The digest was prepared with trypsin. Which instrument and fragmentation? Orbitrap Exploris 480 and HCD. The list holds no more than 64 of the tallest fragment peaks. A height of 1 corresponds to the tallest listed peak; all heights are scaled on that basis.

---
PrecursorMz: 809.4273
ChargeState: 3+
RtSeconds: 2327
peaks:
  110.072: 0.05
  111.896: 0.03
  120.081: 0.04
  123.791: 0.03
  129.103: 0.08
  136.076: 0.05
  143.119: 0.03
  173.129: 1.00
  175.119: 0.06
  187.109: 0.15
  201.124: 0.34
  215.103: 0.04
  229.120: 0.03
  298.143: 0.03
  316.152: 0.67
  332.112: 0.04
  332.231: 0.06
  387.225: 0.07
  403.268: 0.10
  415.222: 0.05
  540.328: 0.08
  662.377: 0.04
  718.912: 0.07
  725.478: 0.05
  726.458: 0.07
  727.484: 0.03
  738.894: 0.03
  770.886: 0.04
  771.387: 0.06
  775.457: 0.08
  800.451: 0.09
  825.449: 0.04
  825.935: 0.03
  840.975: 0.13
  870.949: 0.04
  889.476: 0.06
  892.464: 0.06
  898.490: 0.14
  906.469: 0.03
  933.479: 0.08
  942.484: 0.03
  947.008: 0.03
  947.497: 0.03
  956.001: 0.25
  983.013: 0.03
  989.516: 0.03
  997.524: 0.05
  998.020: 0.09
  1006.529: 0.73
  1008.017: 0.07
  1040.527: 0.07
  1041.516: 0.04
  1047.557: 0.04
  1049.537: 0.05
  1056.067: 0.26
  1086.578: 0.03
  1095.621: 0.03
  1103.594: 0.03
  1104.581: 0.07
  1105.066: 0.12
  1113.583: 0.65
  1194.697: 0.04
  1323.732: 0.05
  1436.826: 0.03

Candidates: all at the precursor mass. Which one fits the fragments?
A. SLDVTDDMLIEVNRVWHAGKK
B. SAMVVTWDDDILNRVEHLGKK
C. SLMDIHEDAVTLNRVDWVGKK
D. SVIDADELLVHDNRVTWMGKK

It's A: SLDVTDDMLIEVNRVWHAGKK. The b and y ions that match come to 19 for A, 1 for B, 3 for C and 4 for D.

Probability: 0.99
Peak assignments: immonium H 110.072, y1-H2O 129.103, a2 173.129, int(DV-CO) 187.109, b2 201.124, int(DV) 215.103, int(LD) 229.120, b3-H2O 298.143, b3 316.152, int(TDD) 332.112, y3 332.231, a4 387.225, y4 403.268, b4 415.222, y5 540.328, y11^2 662.377, y12^2 718.912, y13^2 775.457, y14^2 840.975, y15-H2O^2 889.476, y15^2 898.490, y16-H2O^2 947.008, y16-NH3^2 947.497, y16^2 956.001, y17-H2O^2 997.524, y17-NH3^2 998.020, y17^2 1006.529, y18-NH3^2 1047.557, y18^2 1056.067, y9 1095.621, y19-H2O^2 1104.581, y19-NH3^2 1105.066, y19^2 1113.583, y10 1194.697, y11 1323.732, y12 1436.826